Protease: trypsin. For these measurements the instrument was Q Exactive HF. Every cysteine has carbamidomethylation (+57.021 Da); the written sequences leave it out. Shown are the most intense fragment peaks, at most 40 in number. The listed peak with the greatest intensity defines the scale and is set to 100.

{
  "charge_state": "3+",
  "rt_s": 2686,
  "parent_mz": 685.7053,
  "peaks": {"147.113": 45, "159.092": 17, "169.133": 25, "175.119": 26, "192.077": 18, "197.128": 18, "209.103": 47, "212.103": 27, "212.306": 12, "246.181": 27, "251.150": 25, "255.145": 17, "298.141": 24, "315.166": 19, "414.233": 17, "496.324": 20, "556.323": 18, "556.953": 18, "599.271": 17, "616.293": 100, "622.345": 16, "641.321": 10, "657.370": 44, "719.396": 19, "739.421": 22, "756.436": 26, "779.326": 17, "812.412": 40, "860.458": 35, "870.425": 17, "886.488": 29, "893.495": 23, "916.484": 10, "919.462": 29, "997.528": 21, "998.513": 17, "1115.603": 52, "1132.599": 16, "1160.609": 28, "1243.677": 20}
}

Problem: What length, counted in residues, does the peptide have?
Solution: The peptide is 18 residues long.

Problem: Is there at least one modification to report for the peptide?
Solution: No modification to report.

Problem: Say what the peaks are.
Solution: y(1) (147.113); W immonium (159.092); PV-28 internal (169.133); PV internal (197.128); y(2) (246.181); HL internal (251.150); b(3)-17 (298.141); b(3) (315.166); b(4) (414.233); y(4) (496.324); b(6)-17 (599.271); b(6) (616.293); y(10)(2+) (622.345); y(6) (739.421); b(8) (812.412); y(7) (886.488); y(8)-17 (997.528); y(9) (1115.603); y(10) (1243.677)

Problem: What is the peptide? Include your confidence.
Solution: KGEVSDPVKTQFGWHLVK
Est. probability: 99%

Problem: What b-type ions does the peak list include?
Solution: b3, b4, b6 and b8.

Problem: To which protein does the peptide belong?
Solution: Parvulin-like PPIase (SAMN04488557_3161, A0A1I7NRY9, Hyphomicrobium facile), residues 204 to 221; number of other genes with the same peptide: 1.

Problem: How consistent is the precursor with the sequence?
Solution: Error -0.4 ppm vs. calculated m/z 685.7056.